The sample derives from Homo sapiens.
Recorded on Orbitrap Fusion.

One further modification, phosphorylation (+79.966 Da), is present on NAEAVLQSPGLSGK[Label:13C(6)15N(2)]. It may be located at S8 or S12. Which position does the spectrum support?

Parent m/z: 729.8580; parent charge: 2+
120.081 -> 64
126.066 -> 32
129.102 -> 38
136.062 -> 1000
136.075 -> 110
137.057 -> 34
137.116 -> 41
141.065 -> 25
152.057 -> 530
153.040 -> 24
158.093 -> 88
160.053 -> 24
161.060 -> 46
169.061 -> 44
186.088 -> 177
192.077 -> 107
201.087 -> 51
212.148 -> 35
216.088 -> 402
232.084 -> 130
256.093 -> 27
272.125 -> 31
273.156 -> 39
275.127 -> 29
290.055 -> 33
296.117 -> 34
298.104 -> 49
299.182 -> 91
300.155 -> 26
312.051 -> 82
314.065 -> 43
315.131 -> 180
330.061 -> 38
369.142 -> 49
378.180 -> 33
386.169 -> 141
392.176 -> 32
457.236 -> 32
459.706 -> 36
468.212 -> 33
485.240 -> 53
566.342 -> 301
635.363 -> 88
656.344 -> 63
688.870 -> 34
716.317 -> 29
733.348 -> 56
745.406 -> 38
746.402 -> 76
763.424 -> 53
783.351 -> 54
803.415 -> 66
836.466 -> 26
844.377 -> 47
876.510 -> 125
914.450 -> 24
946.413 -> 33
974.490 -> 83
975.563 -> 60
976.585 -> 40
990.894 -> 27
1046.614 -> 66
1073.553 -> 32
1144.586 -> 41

The site of modification is S8; the peptide is NAEAVLQS[Phospho]PGLSGK[Label:13C(6)15N(2)]. It is S8, and not S12, that fits y3 at 299.182 and y6 at 566.342.

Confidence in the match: confident
Matched peaks: [(137.116, "y1-18"), (158.093, "a2"), (169.061, "b2-17"), (186.088, "b2"), (212.148, "y2"), (272.125, "internal AEA"), (298.104, "b3-17"), (299.182, "y3"), (300.155, "internal EAV"), (315.131, "b3"), (369.142, "b4-17"), (386.169, "b4"), (457.236, "a5"), (468.212, "b5-17"), (485.240, "b5"), (566.342, "y6"), (635.363, "y7-98"), (716.317, "y7-17"), (733.348, "y7"), (763.424, "y8-98"), (844.377, "y8-17"), (876.510, "y9-98"), (974.490, "y9"), (975.563, "y10-98"), (1046.614, "y11-98"), (1073.553, "y10"), (1144.586, "y11")]